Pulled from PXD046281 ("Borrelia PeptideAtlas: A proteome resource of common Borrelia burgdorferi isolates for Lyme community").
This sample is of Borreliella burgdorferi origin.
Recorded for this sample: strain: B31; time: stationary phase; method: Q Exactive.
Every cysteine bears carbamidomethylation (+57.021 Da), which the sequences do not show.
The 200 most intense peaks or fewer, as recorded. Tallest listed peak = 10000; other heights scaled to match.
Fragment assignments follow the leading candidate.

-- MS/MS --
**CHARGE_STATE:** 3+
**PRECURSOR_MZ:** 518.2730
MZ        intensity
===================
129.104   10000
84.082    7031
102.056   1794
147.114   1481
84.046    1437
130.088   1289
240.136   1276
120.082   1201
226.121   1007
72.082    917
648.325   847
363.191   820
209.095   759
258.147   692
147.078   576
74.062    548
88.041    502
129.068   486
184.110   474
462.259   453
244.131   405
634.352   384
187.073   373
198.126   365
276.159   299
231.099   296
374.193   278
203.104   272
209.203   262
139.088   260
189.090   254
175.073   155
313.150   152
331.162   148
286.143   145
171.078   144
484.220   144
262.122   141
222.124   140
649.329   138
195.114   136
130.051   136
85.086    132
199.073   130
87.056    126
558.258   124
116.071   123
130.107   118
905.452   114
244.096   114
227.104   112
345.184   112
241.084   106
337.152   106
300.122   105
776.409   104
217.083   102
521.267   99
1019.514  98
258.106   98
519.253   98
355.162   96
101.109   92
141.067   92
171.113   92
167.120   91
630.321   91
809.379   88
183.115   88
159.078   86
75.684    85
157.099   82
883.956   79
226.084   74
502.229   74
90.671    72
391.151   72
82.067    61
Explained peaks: no ion series assigned
Match: unassigned
Observed mass: 1551.797 Da